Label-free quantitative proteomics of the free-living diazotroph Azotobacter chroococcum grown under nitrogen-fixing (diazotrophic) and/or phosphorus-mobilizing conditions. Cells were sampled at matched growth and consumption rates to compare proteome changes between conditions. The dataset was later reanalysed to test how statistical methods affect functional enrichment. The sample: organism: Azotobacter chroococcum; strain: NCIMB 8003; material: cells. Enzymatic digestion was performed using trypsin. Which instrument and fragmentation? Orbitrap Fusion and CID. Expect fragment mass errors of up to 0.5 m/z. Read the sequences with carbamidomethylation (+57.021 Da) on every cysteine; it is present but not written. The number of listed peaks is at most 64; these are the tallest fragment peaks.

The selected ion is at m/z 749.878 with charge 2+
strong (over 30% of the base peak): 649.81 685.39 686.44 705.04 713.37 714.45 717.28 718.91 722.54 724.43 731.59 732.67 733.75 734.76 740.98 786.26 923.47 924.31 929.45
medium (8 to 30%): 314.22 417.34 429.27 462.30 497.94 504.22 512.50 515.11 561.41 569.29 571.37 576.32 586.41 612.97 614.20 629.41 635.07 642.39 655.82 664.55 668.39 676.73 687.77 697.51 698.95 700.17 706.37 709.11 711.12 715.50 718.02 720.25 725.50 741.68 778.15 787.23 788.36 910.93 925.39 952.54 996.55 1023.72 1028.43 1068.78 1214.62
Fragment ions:
y7: 786.26
y8 +H: 923.47
y8^2: 462.30
y11^2 +LYV: 649.81
b3 +AEL: 314.22
b5 +YV: 576.32
b6 +H: 713.37
b9 +PAD: 996.55
precursor-18^2: 740.98
y7 isotope: 787.23
Best hit: AELYVHPADEAQR (prob. 0.99)
Modifications: none
Calculated mass: 1497.7212 Da
Matched intensity: 24%
Cleavages seen: 5 of 12
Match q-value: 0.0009
Neutral mass: 1497.741 Da